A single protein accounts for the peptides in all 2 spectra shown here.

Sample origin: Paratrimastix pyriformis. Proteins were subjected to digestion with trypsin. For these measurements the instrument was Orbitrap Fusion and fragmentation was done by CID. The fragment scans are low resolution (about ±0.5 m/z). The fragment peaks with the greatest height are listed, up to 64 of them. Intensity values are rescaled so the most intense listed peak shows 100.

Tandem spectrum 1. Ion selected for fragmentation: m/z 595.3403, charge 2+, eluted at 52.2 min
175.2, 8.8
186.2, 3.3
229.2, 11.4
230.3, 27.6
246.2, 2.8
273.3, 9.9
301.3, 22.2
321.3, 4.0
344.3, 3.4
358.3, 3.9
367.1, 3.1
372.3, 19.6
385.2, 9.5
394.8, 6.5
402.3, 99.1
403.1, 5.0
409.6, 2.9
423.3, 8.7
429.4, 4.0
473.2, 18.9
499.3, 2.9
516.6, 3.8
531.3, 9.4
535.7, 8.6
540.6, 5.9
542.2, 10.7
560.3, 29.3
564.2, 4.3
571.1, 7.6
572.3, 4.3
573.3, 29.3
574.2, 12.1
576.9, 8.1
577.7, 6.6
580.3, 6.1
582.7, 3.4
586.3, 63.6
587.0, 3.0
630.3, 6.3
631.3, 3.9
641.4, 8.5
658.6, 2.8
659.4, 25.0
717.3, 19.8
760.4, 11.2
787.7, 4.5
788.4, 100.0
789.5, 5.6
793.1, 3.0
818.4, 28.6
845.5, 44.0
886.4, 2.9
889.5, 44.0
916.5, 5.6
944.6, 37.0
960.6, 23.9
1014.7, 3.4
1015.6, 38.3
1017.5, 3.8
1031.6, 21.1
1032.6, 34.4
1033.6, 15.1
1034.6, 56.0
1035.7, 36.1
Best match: (tmt)-AATSVEGVAR
How sure: 99%
Peak identities:
y1: 175.2
y2-NH3: 229.2
y2: 246.2
a1: 273.3
b1: 301.3
a2: 344.3
b2: 372.3
y4-NH3: 385.2
y4: 402.3
y4 13C: 403.1
y8^2+: 409.6
b3: 473.2
y5: 531.3
b4-H2O: 542.2
b4: 560.3
p-H2O^2+: 586.3
y6: 630.3
b5-H2O: 641.4
b5: 659.4
y7: 717.3
b6: 788.4
b6 13C: 789.5
y8: 818.4
b7: 845.5
y9: 889.5
a8: 916.5
b8: 944.6
b9: 1015.6

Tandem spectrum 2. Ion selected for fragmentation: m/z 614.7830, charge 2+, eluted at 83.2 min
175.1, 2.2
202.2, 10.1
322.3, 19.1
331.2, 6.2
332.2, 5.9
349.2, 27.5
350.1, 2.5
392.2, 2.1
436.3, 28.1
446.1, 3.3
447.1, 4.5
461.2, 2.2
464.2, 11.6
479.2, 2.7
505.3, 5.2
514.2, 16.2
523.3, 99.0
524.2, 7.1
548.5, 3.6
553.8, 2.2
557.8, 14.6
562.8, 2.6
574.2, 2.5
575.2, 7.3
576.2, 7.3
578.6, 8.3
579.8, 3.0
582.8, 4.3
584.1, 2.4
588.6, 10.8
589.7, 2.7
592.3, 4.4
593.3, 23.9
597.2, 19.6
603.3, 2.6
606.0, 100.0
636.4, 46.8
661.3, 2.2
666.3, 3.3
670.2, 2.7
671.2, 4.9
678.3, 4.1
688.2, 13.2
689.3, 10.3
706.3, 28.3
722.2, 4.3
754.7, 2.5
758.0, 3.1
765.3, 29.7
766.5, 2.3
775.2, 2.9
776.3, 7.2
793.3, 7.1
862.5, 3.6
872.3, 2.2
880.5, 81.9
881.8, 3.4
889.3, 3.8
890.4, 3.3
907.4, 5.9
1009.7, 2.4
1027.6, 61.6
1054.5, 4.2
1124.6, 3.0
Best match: NSFDEISNFR
How sure: 99%
Peak identities:
y1: 175.1
b2: 202.2
y2: 322.3
b3-H2O: 331.2
b3: 349.2
b3 13C: 350.1
y3: 436.3
b4-H2O: 446.1
b4-NH3: 447.1
b4: 464.2
y8^2+: 514.2
y4: 523.3
y4 13C: 524.2
y9^2+: 557.8
b5-H2O: 575.2
b5: 593.3
p-H2O^2+: 606.0
y5: 636.4
b6-H2O: 688.2
b6: 706.3
y6 or a7: 765.3
b7-NH3: 776.3
b7: 793.3
y7-H2O: 862.5
y7: 880.5
b8-H2O: 889.3
b8: 907.4
y8: 1027.6
b9: 1054.5

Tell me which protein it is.
transketolase (PAPYR_458, A0ABQ8UYJ8).

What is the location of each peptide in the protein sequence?
NSFDEISNFR (58-67), AATSVEGVAR (705-714).

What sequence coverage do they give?
The protein has 854 residues and they cover 20 of them (2%).